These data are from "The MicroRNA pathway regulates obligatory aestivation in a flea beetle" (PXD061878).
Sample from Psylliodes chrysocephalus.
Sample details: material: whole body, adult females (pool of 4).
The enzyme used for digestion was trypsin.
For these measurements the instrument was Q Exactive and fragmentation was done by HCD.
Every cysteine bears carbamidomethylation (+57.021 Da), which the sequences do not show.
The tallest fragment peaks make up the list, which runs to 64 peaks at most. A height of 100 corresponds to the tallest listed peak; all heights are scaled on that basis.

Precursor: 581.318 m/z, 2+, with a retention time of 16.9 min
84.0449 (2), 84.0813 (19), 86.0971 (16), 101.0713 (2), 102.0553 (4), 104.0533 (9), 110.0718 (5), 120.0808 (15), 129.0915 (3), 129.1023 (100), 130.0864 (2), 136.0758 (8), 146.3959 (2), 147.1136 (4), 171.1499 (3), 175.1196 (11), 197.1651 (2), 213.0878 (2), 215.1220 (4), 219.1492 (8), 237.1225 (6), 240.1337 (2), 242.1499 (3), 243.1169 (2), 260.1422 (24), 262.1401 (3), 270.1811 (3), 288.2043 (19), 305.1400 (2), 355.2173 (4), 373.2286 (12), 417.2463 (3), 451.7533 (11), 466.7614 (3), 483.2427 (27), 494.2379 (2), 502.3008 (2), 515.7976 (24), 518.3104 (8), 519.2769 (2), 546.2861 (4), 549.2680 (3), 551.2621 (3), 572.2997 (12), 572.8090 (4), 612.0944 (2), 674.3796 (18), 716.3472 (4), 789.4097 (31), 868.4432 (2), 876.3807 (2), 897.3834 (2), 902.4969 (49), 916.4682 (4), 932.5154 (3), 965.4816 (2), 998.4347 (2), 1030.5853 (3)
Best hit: MKIDKEELR (prob. 0.99)
Matched intensity: 50%
Bonds covered: 8 of 8
Source protein: Peptide-methionine (R)-S-oxide reductase (PSYICH_LOCUS863, A0A9P0CBJ6)
Position in protein: 5-13
Taxon: Psylliodes chrysocephalus
Residues whose order the peaks leave open: none
Interpreted peaks:
| m/z | ion |
|---|---|
| 84.0449 | E-H2O immonium |
| 84.0813 | K-NH3 immonium |
| 86.0971 | L/I immonium |
| 102.0553 | E immonium |
| 104.0533 | M immonium |
| 175.1196 | y1 |
| 243.1169 | b2-NH3 |
| 260.1422 | b2 |
| 288.2043 | y2 |
| 355.2173 | b3-H2O |
| 373.2286 | b3 |
| 417.2463 | y3 |
| 451.7533 | y7^2 |
| 515.7976 | y8^2 |
| 546.2861 | y4 |
| 572.8090 | parent-NH3^2 |
| 674.3796 | y5 |
| 789.4097 | y6 |
| 902.4969 | y7 |
| 1030.5853 | y8 |